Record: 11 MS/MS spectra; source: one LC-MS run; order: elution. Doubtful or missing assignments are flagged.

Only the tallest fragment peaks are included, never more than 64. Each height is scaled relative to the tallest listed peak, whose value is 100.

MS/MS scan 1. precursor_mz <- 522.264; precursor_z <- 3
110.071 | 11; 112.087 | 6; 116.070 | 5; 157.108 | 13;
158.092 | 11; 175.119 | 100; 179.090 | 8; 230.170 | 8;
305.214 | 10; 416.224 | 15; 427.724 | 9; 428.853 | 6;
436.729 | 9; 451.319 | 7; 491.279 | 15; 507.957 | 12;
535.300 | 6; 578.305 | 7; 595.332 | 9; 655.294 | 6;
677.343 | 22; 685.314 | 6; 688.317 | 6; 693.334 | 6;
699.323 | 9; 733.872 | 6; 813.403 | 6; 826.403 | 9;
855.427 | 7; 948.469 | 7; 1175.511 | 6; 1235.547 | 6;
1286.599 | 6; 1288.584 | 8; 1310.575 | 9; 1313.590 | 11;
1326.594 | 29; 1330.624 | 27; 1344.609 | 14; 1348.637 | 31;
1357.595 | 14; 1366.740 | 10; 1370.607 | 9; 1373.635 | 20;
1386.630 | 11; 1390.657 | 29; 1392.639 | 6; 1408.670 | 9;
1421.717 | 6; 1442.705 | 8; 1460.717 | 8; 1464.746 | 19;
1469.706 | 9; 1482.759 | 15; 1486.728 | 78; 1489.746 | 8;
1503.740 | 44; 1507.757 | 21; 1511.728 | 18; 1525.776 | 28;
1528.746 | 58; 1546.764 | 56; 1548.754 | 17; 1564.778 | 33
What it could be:
1. [TMTpro]-GEADRDTYRR with a sodium ion in place of a proton (+21.982 Da) (unlocalised) [high, 90%]
Measured neutral mass: 1563.770 Da
What each peak is: {"R-NH3 immonium": 112.087, "y1-H2O": 157.108, "y1-NH3": 158.092, "y1": 175.119, "cleaved tag": 305.214, "b2": 491.279, "y4-NH3": 578.305, "y4": 595.332, "y5-NH3": 693.334, "b4": 699.323, "b5": 855.427, "b9-NH3": 1373.635, "b9": 1390.657, "precursor": 1564.778}

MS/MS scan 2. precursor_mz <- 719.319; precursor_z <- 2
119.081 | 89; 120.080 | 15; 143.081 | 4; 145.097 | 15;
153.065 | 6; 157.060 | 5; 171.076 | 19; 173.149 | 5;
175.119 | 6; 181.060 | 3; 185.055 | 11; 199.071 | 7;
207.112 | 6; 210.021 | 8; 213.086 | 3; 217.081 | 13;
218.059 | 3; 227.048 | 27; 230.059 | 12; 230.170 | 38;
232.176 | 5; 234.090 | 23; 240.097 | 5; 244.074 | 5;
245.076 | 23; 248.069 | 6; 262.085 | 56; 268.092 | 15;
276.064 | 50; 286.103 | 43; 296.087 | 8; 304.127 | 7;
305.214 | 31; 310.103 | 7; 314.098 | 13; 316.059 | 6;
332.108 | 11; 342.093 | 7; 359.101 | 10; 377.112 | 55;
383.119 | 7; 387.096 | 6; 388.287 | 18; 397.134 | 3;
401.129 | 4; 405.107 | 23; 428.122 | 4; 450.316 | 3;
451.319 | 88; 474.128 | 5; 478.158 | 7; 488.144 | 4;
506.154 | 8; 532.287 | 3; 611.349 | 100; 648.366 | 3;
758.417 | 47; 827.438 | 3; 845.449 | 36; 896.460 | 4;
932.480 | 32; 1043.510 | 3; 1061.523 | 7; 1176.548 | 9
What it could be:
1. TC[Carbamidomethyl]DESSFC[Carbamidomethyl]K[TMTpro] [very high, 99%]
Mods: carbamidomethylation on C2, carbamidomethylation on C8 and a TMTpro tag on K9
Formula: C52[13C]7H93N13[15N]2O22S2
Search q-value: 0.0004
Measured neutral mass: 1436.623 Da
What each peak is: {"F immonium": 120.080, "int(ES-H2O)": 199.071, "int(ES)": 217.081, "a2": 234.090, "b2-H2O": 244.074, "int(DE)": 245.076, "int(C[Carbamidomethyl]D-CO)": 248.069, "b2": 262.085, "int(C[Carbamidomethyl]D)": 276.064, "cleaved tag": 305.214, "int(DES-H2O)": 314.098, "int(DES)": 332.108, "b3-H2O": 359.101, "b3": 377.112, "int(C[Carbamidomethyl]DE-H2O)": 387.096, "int(C[Carbamidomethyl]DE)": 405.107, "y1": 451.319, "a4": 478.158, "b4-H2O": 488.144, "b4": 506.154, "y2": 611.349, "y3": 758.417, "y4-H2O": 827.438, "y4": 845.449, "y5": 932.480, "y6-H2O": 1043.510, "y6": 1061.523, "y7": 1176.548}

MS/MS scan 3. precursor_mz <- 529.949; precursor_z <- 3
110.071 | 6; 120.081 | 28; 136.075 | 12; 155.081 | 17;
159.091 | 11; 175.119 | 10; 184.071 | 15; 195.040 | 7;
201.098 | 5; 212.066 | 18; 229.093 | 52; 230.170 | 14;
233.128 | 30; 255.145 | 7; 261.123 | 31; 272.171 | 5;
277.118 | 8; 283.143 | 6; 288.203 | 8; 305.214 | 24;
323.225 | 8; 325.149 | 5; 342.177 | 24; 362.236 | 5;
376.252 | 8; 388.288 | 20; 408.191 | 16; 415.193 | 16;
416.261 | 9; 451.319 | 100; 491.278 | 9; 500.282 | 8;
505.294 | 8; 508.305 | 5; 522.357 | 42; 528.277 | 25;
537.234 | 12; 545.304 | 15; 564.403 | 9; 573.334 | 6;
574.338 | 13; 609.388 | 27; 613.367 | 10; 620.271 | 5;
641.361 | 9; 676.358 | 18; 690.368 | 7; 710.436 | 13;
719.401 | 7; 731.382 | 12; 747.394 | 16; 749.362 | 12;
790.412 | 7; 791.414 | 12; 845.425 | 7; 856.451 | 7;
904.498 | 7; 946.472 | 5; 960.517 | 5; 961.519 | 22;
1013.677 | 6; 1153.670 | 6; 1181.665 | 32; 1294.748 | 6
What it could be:
1. NNIPYFETSAK[TMTpro] [very high, 99%]
Mods: a TMTpro tag on K11
Formula: C66[13C]7H111N15[15N]2O22
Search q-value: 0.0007
Measured neutral mass: 1586.825 Da
What each peak is: {"F immonium": 120.081, "Y immonium": 136.075, "a2": 201.098, "b2-NH3": 212.066, "b2": 229.093, "cleaved tag": 305.214, "b3-NH3": 325.149, "b3": 342.177, "int(PYF)": 408.191, "y1": 451.319, "y2": 522.357, "int(PYFE)": 537.234, "y3": 609.388, "y4": 710.436, "b6": 749.362}

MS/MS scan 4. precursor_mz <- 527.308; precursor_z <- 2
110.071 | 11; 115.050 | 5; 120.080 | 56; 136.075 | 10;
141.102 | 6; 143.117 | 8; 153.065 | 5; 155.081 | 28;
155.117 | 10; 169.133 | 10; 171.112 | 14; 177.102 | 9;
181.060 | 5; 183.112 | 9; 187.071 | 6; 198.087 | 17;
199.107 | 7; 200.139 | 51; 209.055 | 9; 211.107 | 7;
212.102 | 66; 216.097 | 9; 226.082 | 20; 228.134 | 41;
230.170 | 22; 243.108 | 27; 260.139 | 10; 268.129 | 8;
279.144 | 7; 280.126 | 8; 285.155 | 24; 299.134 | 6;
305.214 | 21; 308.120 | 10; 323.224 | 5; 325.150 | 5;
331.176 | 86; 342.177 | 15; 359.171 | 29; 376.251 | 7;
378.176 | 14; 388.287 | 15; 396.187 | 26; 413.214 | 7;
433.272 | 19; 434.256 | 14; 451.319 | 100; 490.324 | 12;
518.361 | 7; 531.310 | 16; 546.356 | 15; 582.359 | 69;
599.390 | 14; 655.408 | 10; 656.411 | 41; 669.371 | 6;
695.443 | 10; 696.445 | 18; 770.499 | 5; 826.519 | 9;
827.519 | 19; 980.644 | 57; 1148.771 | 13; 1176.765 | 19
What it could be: not identified
Measured neutral mass: 1052.601 Da

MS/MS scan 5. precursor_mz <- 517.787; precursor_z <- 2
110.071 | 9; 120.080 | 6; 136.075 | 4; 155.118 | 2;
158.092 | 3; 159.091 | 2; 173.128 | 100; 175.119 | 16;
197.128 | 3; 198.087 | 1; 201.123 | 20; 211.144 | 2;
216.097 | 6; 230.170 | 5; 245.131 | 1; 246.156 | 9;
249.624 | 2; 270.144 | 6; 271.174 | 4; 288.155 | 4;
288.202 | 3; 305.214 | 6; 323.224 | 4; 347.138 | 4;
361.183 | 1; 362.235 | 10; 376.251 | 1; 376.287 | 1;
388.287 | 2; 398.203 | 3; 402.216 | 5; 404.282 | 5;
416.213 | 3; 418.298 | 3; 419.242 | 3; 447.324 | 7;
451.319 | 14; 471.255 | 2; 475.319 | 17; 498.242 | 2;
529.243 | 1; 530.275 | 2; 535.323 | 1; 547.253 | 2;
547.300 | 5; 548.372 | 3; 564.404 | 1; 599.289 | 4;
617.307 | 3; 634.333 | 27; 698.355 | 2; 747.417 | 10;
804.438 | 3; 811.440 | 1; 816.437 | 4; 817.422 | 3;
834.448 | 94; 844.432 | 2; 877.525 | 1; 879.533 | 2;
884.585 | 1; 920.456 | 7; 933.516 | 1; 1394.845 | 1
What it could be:
1. TVSLSQMLR [very high, 99%]
Mods: none
Formula: C43H79N13O14S
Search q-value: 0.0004
Measured neutral mass: 1033.559 Da
What each peak is: {"y1-NH3": 158.092, "a2": 173.128, "y1": 175.119, "int(SQ-H2O)": 198.087, "b2": 201.123, "int(SQ)": 216.097, "int(ML)": 245.131, "b3-H2O": 270.144, "y2-NH3": 271.174, "b3": 288.155, "y2": 288.202, "int(SQM)": 347.138, "y3-NH3": 402.216, "int(SLSQ)": 416.213, "y3": 419.242, "y4-NH3": 530.275, "y4": 547.300, "y5-NH3": 617.307, "y5": 634.333, "y6": 747.417, "y7-H2O": 816.437, "y7-NH3": 817.422, "y7": 834.448, "y8": 933.516}

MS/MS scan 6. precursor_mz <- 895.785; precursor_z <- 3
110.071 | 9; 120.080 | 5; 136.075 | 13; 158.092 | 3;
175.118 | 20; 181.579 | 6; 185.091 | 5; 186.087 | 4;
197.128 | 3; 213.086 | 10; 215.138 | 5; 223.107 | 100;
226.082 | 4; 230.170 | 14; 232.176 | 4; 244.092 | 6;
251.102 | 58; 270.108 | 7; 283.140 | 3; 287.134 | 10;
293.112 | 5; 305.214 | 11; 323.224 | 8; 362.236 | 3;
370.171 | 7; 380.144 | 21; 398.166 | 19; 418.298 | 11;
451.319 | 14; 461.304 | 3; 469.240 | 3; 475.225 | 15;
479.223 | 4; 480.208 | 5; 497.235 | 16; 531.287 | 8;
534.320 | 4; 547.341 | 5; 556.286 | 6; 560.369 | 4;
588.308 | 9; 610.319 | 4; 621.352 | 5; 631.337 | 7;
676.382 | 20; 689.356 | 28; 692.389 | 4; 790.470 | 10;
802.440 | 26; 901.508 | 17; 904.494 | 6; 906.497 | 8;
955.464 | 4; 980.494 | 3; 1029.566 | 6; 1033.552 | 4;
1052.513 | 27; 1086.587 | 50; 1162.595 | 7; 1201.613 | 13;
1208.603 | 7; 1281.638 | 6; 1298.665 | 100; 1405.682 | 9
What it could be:
1. [TMTpro]-ASASASGSGPASELGVPGQVDFYAR [high, 90%]
Mods: a TMTpro tag on the N-terminus
Formula: C110[13C]7H182N30[15N]2O40
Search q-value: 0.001
Measured neutral mass: 2684.333 Da
What each peak is: {"F immonium": 120.080, "Y immonium": 136.075, "y1-NH3": 158.092, "y1": 175.118, "cleaved tag": 305.214, "b3": 534.320, "y4": 556.286, "b4": 621.352, "b5": 692.389, "y8": 955.464, "b9": 980.494, "y9": 1052.513, "y11": 1208.603}

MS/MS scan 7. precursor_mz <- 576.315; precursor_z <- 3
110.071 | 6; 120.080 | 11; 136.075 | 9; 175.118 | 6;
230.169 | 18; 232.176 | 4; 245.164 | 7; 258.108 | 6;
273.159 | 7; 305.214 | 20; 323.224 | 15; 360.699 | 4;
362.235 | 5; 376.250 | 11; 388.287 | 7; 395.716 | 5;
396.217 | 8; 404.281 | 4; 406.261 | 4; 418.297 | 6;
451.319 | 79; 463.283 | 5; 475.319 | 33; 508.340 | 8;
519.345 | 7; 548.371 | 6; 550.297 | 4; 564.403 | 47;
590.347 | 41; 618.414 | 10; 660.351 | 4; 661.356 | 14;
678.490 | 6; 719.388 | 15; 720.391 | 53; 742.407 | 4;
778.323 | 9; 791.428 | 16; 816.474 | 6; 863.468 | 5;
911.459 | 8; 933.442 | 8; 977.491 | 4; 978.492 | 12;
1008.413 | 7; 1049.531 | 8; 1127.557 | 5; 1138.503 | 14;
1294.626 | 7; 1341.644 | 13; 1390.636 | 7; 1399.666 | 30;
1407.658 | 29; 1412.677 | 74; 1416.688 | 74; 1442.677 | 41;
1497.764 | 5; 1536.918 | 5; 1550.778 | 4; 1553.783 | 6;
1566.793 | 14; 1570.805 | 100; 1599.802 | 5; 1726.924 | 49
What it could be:
1. [TMTpro]-MNVFDTELK[TMTpro] with a sodium ion in place of a proton (+21.982 Da); the site is not settled [low, 40%]
Measured neutral mass: 1725.923 Da
What each peak is: {"F immonium": 120.080, "cleaved tag": 305.214, "y1": 451.319, "b2": 550.297, "y2": 564.403, "b5": 933.442, "precursor": 1726.924}

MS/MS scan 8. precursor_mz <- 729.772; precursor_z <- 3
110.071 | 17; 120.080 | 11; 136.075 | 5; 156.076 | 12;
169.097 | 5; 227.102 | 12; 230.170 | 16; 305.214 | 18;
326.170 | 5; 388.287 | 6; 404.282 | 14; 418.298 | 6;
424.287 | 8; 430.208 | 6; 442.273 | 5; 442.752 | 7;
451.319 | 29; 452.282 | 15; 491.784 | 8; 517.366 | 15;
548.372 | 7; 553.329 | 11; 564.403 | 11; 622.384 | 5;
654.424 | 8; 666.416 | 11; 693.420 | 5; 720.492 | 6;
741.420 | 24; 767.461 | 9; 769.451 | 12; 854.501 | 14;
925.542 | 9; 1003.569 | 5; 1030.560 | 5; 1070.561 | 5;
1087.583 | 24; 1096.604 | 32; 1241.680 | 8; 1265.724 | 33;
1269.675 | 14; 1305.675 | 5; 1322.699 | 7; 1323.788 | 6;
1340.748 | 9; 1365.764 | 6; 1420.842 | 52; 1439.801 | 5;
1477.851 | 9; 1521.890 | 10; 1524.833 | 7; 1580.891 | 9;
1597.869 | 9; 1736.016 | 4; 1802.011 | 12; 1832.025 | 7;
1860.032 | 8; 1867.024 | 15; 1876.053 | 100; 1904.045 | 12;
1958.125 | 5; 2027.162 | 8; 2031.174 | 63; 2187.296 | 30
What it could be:
1. [TMTpro]-HLVEAASRENLPIK[TMTpro] isolated at M+2 [high, 85%]
Mods: a TMTpro tag on the N-terminus and a TMTpro tag on K14
Formula: C85[13C]14H167N23[15N]4O27
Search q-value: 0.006
Measured neutral mass: 2186.294 Da (M+2 peak)
What each peak is: {"H immonium": 110.071, "cleaved tag": 305.214, "b1": 442.273, "y1": 451.319, "y2": 564.403, "b3": 654.424, "b5": 854.501, "b6": 925.542, "b11": 1524.833}

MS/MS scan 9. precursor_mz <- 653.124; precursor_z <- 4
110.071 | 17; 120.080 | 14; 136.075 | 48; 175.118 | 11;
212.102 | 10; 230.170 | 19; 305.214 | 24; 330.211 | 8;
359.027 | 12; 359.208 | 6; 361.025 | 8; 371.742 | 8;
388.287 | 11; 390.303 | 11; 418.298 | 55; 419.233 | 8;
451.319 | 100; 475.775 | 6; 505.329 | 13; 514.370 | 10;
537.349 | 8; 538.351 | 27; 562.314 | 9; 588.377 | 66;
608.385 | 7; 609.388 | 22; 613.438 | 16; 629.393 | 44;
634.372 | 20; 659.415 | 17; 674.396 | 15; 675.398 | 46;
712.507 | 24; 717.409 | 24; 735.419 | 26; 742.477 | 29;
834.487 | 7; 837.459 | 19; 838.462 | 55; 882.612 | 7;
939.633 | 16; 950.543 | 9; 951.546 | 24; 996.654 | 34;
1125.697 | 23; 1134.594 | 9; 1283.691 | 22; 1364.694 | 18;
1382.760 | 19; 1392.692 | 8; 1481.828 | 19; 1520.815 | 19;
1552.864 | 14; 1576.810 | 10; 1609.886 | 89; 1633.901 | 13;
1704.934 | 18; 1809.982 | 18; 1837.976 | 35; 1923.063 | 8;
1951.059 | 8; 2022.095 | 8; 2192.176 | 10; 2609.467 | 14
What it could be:
1. [TMTpro]-IPNIYAIGDVVAGPMLAHK[TMTpro] with a sodium ion in place of a proton (+21.982 Da) (unlocalised) [high, 90%]
Measured neutral mass: 2608.467 Da
What each peak is: {"H immonium": 110.071, "Y immonium": 136.075, "int(PN)": 212.102, "cleaved tag": 305.214, "y3²⁺": 330.211, "a1": 390.303, "b1": 418.298, "y1": 451.319, "y2": 588.377, "b3": 629.393, "y3": 659.415, "b4": 742.477, "b9": 1283.691, "b10": 1382.760, "b11": 1481.828, "y12": 1520.815, "b12": 1552.864, "b13": 1609.886, "y13": 1633.901, "y14": 1704.934, "a15": 1809.982, "b15": 1837.976, "a16": 1923.063, "b16": 1951.059, "b17": 2022.095, "y18": 2192.176, "precursor": 2609.467}

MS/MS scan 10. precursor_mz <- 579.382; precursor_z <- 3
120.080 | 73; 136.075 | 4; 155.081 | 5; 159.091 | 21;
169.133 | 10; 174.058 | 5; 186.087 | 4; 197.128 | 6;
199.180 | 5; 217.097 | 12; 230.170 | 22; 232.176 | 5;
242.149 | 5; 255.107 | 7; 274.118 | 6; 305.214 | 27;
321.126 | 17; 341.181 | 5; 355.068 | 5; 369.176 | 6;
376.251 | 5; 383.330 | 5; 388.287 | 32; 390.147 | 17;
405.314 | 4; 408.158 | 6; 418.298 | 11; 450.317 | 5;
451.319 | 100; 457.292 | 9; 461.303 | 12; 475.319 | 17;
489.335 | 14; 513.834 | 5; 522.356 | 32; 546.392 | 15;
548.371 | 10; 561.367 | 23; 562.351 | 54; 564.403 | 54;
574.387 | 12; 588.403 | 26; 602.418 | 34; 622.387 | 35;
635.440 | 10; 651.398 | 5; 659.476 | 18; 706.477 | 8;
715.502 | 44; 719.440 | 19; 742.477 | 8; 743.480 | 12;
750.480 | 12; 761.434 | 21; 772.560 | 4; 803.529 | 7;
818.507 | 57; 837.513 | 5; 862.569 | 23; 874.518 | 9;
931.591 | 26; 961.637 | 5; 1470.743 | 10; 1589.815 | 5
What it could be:
1. [TMTpro]-IGFPVLVALAK[TMTpro] [very high, 99%]
Mods: a TMTpro tag on the N-terminus and a TMTpro tag on K11
Formula: C72[13C]14H144N14[15N]4O18
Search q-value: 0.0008
Measured neutral mass: 1735.124 Da
What each peak is: {"F immonium": 120.080, "cleaved tag": 305.214, "b1": 418.298, "y1": 451.319, "b2": 475.319, "y2": 522.356, "b3": 622.387, "y3": 635.440, "y4": 706.477, "b4": 719.440, "b5": 818.507, "b6": 931.591}

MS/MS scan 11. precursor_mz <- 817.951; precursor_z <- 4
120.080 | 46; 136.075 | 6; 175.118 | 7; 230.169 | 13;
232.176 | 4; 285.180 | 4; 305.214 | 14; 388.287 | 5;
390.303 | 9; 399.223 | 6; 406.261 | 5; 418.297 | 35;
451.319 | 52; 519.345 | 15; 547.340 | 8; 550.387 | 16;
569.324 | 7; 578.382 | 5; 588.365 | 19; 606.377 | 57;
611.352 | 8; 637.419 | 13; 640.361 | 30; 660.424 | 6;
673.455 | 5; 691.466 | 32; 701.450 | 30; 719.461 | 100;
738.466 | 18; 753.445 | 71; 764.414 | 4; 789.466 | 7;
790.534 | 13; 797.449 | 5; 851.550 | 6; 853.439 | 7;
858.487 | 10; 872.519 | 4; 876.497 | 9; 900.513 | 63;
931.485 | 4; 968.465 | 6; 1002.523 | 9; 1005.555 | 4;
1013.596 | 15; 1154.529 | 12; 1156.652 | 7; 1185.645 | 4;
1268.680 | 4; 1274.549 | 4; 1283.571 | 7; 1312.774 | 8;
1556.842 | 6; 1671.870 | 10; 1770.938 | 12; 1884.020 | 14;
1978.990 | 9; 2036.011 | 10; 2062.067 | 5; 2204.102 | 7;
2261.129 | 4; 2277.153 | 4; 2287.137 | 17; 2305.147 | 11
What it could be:
1. [TMTpro]-TYALFIGDTVLVDEDGPATILTSVK[TMTpro] with a sodium ion in place of a proton (+21.982 Da) (unlocalised) [high, 90%]
Measured neutral mass: 3267.775 Da
What each peak is: {"F immonium": 120.080, "Y immonium": 136.075, "cleaved tag": 305.214, "b1": 406.261, "y1": 451.319, "y2": 550.387, "b2": 569.324, "y3": 637.419, "b3": 640.361, "y4": 738.466, "b4": 753.445, "y5": 851.550, "a5": 872.519, "b5": 900.513, "b6": 1013.596, "b8": 1185.645, "b9-H2O": 1268.680, "y12": 1556.842, "y13": 1671.870, "y14": 1770.938, "y15": 1884.020, "b15": 1978.990, "b16": 2036.011, "b18": 2204.102, "a19": 2277.153, "b19-H2O": 2287.137, "b19": 2305.147}

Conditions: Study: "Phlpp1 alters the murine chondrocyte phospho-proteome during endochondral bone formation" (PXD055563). The sample originates from Mus musculus. Sample details: material: chondrocytes; extract: total protein (unenriched); fraction: 10. Enzyme: trypsin. Data acquired on Orbitrap Fusion Lumos.